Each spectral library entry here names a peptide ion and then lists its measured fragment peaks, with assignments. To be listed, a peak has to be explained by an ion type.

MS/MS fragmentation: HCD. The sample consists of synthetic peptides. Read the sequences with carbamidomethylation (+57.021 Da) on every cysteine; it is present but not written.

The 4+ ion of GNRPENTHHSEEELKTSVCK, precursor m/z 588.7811
110.072	35	immonium H
129.103	87	y_1-H2O
130.086	11	y_1-NH3
133.043	10	immonium C(cam)
147.113	22	y_1
307.144	25	y_2
361.698	11	y_6++
418.239	18	y_7++
453.714	14	b_8++
482.902	16	y_12+++
493.241	27	y_4
522.242	14	b_9++
562.273	9	y_14+++
584.282	28	prec-H2O++++
584.527	40	prec-NH3++++
584.777	32	prec-NH3++++ isotope
594.292	81	y_5
621.280	8	b_11-H2O++
630.280	14	b_11++
655.316	19	y_11++
668.313	12	b_6
694.802	27	b_12++
715.336	10	y_12-NH3++
722.388	22	y_6
723.848	35	y_12++
750.315	14	b_13-H2O++
759.323	100	b_13++
769.363	15	b_7
806.861	12	b_14-H2O++
815.865	48	b_14++
879.917	10	b_15++
906.414	32	b_8
1004.460	10	y_17-NH3++
Chance of being right: 99%